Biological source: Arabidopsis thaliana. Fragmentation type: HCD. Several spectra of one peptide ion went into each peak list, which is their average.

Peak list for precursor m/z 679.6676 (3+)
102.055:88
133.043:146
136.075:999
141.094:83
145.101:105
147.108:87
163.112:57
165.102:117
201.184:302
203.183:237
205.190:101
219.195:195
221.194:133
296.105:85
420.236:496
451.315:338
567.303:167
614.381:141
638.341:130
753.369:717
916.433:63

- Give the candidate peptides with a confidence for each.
  1) [iTRAQ8plex]-DFADYAEFC[Carbamidomethyl]YK[iTRAQ8plex] (confidence 99%)

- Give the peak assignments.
  451.315 -> y1+, 614.381 -> y2+, 420.236 -> b1+, 567.303 -> b2+, 638.341 -> b3+, 753.369 -> b4+, 916.433 -> b5+, 102.055 -> imm. E, 133.043 -> imm. C(cam), 136.075 -> imm. Y

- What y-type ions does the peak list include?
  y1 and y2.

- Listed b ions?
  b1, b2, b3, b4 and b5.

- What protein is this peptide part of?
  Beta-glucosidase 44 (BGLU44, Q9LV33), residues 181 to 191.

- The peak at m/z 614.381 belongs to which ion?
  The signal at m/z 614.381 corresponds to y2+, namely the last 2 residues (YK), charge 1+.